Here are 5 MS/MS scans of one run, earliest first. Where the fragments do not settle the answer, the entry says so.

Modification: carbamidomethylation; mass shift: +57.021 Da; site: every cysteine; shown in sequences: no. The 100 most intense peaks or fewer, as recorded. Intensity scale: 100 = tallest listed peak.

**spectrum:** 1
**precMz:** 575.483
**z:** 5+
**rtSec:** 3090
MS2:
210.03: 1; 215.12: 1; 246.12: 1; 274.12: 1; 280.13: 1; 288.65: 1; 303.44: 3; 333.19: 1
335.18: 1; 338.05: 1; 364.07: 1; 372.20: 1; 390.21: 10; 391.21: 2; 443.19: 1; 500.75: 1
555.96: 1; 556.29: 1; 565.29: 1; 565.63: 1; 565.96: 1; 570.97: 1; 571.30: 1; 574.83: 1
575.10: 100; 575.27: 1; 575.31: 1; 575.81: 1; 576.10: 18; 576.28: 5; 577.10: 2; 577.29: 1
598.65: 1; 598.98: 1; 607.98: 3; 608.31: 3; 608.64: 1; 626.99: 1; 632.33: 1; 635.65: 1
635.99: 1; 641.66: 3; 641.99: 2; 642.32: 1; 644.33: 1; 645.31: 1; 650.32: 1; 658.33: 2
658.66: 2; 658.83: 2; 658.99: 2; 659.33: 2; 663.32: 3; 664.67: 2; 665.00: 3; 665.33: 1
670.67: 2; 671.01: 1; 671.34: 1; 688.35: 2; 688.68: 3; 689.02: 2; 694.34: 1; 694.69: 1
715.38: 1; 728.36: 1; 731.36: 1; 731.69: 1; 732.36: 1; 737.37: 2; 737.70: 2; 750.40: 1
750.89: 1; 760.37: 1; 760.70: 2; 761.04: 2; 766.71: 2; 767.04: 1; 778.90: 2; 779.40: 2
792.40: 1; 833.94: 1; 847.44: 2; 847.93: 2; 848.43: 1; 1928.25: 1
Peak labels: {"333.19": "y3", "390.21": "y4", "288.65": "y5++", "663.32": "y6", "335.18": "b5++", "500.75": "b8++", "658.33": "b11++", "750.40": "b13++", "778.90": "b14++", "847.44": "b15++", "565.29": "b15+++", "607.98": "b16+++", "641.66": "b17+++", "670.67": "b18+++", "694.34": "b19+++", "737.37": "b20+++", "215.12": "y2-NH3", "372.20": "y4-H2O", "280.13": "y5-NH3++", "645.31": "y6-H2O", "246.12": "SW-CO internal", "274.12": "SW internal", "391.21": "y4 iso1", "565.63": "b15+++ iso1", "565.96": "b15+++ iso2", "608.31": "b16+++ iso1", "608.64": "b16+++ iso2", "641.99": "b17+++ iso1", "642.32": "b17+++ iso2", "658.83": "b11++ iso1", "659.33": "b11++ iso2", "671.01": "b18+++ iso1", "671.34": "b18+++ iso2", "737.70": "b20+++ iso1", "779.40": "b14++ iso1"}
Interpretation: RNNRQPYAVSELAGHQTSAESWGTGR selected as M+1
Reliability: very strong
Modifications: none; Calculated monoisotopic mass: 2871.3761 Da; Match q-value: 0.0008; Species: Drosophila virilis

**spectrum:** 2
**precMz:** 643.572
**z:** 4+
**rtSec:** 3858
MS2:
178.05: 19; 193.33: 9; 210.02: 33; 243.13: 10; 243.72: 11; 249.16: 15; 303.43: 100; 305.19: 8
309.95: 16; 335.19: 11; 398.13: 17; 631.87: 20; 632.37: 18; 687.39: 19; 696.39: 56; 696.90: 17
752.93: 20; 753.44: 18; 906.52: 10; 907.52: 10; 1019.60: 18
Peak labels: {"335.19": "y3", "906.52": "y8", "1019.60": "y9", "631.87": "y12++", "696.39": "y13++", "752.93": "y14++", "398.13": "b4-H2O", "243.13": "IE internal", "632.37": "y12++ iso1", "696.90": "y13++ iso1", "907.52": "y8 iso1"}
Interpretation: EGNDLYNEMIESGVISLKDKTSK selected as M+1
Reliability: moderate
Other candidates: EGNDLYN(deam)EMIESGVISLKDKTSK (very weak)

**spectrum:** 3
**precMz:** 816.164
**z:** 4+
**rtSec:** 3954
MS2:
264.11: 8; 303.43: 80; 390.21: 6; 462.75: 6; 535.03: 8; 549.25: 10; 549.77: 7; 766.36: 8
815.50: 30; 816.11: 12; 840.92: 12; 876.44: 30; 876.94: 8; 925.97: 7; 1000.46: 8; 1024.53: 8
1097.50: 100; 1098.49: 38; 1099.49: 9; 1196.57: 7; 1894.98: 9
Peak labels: {"390.21": "y3", "766.36": "y6", "1000.46": "y8", "1097.50": "y9", "549.25": "y9++", "1196.57": "y10", "840.92": "b15++", "876.44": "b16++", "925.97": "b17++", "1024.53": "b19-NH3++", "876.94": "b16++ iso1"}
Interpretation: MKETAEAYLGTTIRDAVITVPAYFNDSQR selected as M+1
Reliability: strong
Modifications: none; Calculated monoisotopic mass: 3259.6183 Da; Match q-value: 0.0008

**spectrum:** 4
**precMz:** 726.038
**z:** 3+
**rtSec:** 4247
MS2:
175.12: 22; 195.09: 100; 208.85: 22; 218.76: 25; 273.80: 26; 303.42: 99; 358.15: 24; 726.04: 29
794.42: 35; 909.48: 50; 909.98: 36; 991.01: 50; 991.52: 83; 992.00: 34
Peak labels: {"175.12": "y1", "794.42": "y14++", "909.48": "y16++", "991.01": "y17++", "195.09": "b2", "358.15": "b3", "992.00": "b18-H2O++", "909.98": "y16++ iso1", "991.52": "y17++ iso1"}
Interpretation: GHYTEGAELIDSVLEVMRR selected as M+1
Reliability: weak

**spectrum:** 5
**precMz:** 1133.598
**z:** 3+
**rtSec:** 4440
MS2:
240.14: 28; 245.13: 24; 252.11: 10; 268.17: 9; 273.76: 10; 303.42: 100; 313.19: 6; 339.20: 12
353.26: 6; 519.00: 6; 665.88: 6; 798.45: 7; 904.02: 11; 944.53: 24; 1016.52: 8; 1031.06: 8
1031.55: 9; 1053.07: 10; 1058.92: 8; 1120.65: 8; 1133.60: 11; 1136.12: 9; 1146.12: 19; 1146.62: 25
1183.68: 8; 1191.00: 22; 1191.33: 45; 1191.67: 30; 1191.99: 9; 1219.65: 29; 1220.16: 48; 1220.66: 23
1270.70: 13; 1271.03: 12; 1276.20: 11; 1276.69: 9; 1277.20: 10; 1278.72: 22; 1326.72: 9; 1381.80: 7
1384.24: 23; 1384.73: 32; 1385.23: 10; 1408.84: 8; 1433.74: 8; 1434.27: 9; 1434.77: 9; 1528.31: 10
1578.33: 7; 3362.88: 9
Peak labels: {"904.02": "y16++", "1053.07": "y19++", "1146.12": "y21++", "1219.65": "y22++", "1276.20": "y23++", "1326.72": "y24++", "1384.24": "y25++", "245.13": "b2", "1146.62": "y21++ iso1", "1220.16": "y22++ iso1", "1220.66": "y22++ iso2"}
Interpretation: MLVGMVDTIFADVAQPDQGRIVALNAQHFLK selected as M+1
Reliability: strong
Modifications: none; Calculated monoisotopic mass: 3396.7686 Da; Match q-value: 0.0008; Species: Drosophila virilis

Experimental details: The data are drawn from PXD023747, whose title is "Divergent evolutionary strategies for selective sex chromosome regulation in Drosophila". The sample was obtained from Drosophila virilis. The sample: treatment: FLAG pull-down of MSL2vir-FLAG; extract: anti-FLAG affinity purification, on-bead tryptic digest. Proteins were subjected to digestion with trypsin. Measured on Q Exactive HF (HCD).